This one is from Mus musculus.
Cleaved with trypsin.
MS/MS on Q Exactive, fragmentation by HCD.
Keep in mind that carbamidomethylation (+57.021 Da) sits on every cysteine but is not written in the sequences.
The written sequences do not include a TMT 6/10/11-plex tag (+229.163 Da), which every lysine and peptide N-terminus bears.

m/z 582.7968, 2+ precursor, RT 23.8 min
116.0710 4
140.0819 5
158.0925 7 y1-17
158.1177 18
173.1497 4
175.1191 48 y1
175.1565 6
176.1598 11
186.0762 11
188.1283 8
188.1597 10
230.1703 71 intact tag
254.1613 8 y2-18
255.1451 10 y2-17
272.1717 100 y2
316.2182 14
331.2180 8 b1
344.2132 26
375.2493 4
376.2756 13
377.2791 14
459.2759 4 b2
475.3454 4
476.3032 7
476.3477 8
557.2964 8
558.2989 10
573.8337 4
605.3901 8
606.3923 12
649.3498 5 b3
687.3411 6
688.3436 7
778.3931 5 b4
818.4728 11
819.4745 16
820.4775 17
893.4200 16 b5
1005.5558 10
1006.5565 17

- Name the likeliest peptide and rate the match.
  TQW[Trp->Kynurenin]EDPR 90%

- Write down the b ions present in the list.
  b1, b2, b3, b4 and b5.

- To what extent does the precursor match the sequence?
  The error is +1.4 ppm, given a calculated m/z of 582.7960.